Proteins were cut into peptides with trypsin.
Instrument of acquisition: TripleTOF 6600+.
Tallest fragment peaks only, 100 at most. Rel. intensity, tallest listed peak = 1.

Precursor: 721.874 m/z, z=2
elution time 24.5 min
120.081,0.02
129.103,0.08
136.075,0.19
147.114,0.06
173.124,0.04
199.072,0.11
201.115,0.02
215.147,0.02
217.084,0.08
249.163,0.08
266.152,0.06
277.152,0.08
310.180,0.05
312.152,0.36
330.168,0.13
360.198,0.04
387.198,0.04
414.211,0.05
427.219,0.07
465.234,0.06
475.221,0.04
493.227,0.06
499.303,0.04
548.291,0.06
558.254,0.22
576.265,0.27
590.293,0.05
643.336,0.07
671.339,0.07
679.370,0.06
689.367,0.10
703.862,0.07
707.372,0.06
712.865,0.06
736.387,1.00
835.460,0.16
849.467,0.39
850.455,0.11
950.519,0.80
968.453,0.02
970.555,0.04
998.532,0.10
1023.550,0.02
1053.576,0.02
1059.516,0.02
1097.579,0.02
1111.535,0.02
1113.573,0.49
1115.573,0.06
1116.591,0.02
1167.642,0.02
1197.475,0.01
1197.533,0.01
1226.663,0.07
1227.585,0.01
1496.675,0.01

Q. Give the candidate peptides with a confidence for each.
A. ESLYTLPETVYK
Probability correct: 0.99

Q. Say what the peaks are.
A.
m/z 736.387: y6+
m/z 950.519: y8+
m/z 1113.573: y9+
m/z 849.467: y7+
m/z 312.152: b3-H2O+
m/z 576.265: b5-H2O+
m/z 136.075: Imm-Y
m/z 330.168: b3+
m/z 199.072: b2-H2O+
m/z 129.103: y1-H2O+
m/z 217.084: b2+
m/z 1226.663: y10+
m/z 427.219: int. PETV
m/z 493.227: b4+
m/z 679.370: a6+
m/z 147.114: y1+
m/z 465.234: a4+
m/z 548.291: y9-H2O++
m/z 707.372: b6+
m/z 712.865: precursor-H2O++
m/z 1115.573: b10-H2O+
m/z 310.180: y2+
m/z 475.221: b4-H2O+